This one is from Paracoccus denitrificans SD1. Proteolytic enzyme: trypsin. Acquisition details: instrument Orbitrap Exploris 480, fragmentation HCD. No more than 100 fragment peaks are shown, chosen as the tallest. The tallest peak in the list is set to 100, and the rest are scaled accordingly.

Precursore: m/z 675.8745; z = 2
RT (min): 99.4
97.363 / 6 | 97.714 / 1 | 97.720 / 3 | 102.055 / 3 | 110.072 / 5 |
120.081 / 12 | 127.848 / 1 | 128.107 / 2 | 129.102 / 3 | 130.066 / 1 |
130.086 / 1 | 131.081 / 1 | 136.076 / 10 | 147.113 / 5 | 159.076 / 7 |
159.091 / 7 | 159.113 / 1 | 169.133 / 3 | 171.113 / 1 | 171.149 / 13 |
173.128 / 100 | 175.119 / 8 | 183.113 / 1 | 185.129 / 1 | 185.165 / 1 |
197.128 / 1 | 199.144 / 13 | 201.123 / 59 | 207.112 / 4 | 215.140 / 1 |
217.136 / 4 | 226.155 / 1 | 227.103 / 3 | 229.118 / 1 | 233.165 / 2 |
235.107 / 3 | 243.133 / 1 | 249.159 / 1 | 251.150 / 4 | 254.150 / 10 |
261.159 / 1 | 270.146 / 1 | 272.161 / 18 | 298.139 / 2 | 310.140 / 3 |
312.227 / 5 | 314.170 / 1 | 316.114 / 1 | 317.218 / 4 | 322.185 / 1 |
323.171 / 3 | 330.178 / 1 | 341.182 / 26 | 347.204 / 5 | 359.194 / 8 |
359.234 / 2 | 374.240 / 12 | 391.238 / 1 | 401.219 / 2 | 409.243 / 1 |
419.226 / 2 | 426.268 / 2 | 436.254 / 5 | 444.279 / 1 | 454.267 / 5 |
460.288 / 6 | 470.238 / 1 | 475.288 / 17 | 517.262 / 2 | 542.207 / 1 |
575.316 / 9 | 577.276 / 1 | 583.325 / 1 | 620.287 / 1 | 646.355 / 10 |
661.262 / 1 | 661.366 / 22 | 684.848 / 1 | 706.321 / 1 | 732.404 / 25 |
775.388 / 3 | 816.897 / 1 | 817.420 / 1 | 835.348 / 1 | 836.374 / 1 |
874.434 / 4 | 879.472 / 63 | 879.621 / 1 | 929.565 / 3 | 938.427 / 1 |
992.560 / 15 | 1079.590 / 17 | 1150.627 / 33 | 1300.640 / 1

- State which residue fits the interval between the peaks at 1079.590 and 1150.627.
  Spacing 71.037 -> alanine (A), residue mass 71.037.

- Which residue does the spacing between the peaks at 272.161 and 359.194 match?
  Measured gap 87.033 versus residue mass 87.032: a match to serine (S).

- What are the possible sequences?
  SIASIFAWTGGLK (99%)

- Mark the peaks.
  a(2) (173.128) | y(8) (879.472) | b(2) (201.123) | y(11) (1150.627) | b(4)-H2O (341.182) | y(7) (732.404) | y(6) (661.366) | b(3) (272.161) | y(5) (475.288) | y(10) (1079.590) | y(9) (992.560) | imm(F) (120.081) | y(4) (374.240) | b(3)-H2O (254.150) | b(4) (359.194) | internal AS (159.076) | imm(W) (159.091) | y(1) (147.113) | b(5)-H2O (454.267) | y(3) (317.218) | y(1)-H2O (129.102) | internal ASIF (419.226) | internal IF-CO (233.165) | y(1)-NH3 (130.086) | internal GL (171.113) | b(2)-H2O (183.113) | internal IF (261.159) | internal IA (185.129) | internal AS-CO (131.081) | y(6)-H2O(2+) (322.185)

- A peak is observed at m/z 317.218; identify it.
  That peak, m/z 317.218, is y(3): the last 3 residues (GLK), charge 1+.

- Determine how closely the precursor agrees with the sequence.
  With a calculated m/z of 675.8744, the error comes to +0.1 ppm.